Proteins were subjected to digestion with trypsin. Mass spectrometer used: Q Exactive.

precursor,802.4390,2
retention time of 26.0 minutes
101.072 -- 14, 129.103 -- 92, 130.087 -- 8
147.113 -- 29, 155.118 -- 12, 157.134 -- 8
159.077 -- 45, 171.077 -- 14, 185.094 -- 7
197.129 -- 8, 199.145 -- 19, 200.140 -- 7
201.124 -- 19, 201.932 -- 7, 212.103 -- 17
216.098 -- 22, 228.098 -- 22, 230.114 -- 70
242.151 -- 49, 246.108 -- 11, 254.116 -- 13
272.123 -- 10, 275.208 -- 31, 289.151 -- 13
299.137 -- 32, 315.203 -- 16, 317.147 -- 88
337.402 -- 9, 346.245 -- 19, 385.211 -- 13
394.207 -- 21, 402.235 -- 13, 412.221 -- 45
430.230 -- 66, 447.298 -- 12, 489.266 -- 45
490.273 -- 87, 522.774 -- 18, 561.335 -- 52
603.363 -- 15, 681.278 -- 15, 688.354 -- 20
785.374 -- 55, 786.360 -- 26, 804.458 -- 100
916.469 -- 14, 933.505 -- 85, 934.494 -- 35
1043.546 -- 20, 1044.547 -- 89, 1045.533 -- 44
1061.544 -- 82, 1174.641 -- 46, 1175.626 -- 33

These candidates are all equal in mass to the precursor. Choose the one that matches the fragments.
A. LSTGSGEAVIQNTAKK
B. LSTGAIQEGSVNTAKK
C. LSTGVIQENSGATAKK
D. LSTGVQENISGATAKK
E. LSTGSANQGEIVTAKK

B
Matched b and y fragment ions: 7 for A, 12 for B, 5 for C, 5 for D and 5 for E.

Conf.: 0.99
Assignments: imm Q = 101.072 | y1-H2O = 129.103 | y1-NH3 = 130.087 | y1 = 147.113 | internal TG = 159.077 | internal AK = 200.140 | b2 = 201.124 | internal TGA-H2O = 212.103 | internal NT = 216.098 | internal STG-H2O = 228.098 | internal TGA = 230.114 | internal IQ = 242.151 | internal STG = 246.108 | y2 = 275.208 | internal STGA = 317.147 | y3 = 346.245 | a5 = 402.235 | b5-H2O = 412.221 | b5 = 430.230 | y4 = 447.298 | y10-NH3(2+) = 522.774 | y5 = 561.335 | y8 = 804.458 | y9-NH3 = 916.469 | y9 = 933.505 | b11 = 1043.546 | y10-NH3 = 1044.547 | y10 = 1061.544 | y11 = 1174.641